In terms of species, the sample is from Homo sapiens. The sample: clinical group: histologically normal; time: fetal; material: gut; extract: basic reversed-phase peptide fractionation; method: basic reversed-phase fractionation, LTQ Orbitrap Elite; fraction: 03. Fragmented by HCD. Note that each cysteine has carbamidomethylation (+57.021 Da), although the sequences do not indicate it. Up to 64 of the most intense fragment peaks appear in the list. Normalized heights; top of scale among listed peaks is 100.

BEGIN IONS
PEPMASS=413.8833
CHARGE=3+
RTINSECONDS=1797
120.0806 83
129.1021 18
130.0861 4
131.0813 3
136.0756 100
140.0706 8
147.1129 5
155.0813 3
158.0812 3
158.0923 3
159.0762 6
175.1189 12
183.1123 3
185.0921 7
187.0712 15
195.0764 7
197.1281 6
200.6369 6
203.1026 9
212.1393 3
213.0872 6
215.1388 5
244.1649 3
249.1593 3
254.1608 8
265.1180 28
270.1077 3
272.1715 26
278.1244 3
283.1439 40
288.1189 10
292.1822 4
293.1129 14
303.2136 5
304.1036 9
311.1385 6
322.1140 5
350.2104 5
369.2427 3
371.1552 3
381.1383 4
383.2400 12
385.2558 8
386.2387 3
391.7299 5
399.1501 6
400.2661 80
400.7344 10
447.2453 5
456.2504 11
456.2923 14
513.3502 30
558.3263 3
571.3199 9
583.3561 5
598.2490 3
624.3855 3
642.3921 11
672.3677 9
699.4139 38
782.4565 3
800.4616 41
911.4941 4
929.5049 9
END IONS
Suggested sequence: FYETGEIPRK, probability 0.99
Molecular formula: C57H86N14O17
Calculated mass: 1238.6295 Da
Precursor error: -1.2 ppm
Share of listed intensity explained: 76%
Protein: Nucleolar protein 56 (NOP56, O00567)
Precursor neutral mass: 1238.628 Da
Stretches of unproven order: F1-Y2
Identified fragments: y1 = 147.1129, y2 = 303.2136, y3 = 400.2661, y3^2 = 200.6369, y4 = 513.3502, y5 = 642.3921, y6 = 699.4139, y6^2 = 350.2104, y7 = 800.4616, y7^2 = 400.7344, y8 = 929.5049, b2 = 311.1385, b5 = 598.2490, y1-H2O = 129.1021, y1-NH3 = 130.0861, y3-NH3 = 383.2400, y5-H2O = 624.3855, y7-H2O = 782.4565, y7-H2O^2 = 391.7299, y8-H2O = 911.4941, y8-H2O^2 = 456.2504, a2 = 283.1439, int(TG-CO) = 131.0813, int(TG) = 159.0762, int(GE) = 187.0712, int(PR) = 254.1608, int(YE-CO) = 265.1180, int(ETG-H2O) = 270.1077, int(ETG) = 288.1189, int(YE) = 293.1129, F immonium = 120.0806, Y immonium = 136.0756